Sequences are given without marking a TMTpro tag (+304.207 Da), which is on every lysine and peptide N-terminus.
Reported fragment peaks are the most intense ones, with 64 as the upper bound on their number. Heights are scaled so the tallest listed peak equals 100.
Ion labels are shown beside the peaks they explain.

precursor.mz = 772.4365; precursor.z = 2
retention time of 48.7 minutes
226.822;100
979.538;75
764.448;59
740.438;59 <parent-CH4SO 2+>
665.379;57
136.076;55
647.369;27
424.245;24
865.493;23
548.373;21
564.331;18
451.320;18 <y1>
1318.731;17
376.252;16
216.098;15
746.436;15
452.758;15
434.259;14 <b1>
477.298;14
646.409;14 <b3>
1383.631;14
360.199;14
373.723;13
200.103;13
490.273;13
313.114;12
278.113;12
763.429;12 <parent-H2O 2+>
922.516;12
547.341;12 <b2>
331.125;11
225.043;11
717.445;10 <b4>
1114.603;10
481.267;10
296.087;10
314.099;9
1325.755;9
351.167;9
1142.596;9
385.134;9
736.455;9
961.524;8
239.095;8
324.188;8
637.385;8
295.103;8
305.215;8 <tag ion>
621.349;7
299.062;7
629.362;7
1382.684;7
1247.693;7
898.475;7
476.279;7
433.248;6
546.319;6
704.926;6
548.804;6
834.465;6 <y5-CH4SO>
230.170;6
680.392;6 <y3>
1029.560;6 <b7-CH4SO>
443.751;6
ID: ELVAM(+15.99)NDK (prob. 99%)
Modifications: oxidation on M5
Calculated monoisotopic mass: 1542.8573 Da
Precursor mass error: +0.8 ppm
Matched intensity: 16%
Cleavages seen: 6 of 7
Source protein: RNA polymerase sigma factor SigA (rpoD, Q6MR57)
Measured neutral mass: 1542.858 Da
Order taken from the database: N6-D7

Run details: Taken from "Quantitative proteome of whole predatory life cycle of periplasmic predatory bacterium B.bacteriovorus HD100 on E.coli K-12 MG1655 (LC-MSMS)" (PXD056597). Sample source (organism): Bdellovibrio bacteriovorus HD100. The sample was digested using trypsin. Instrument = Orbitrap Fusion Lumos.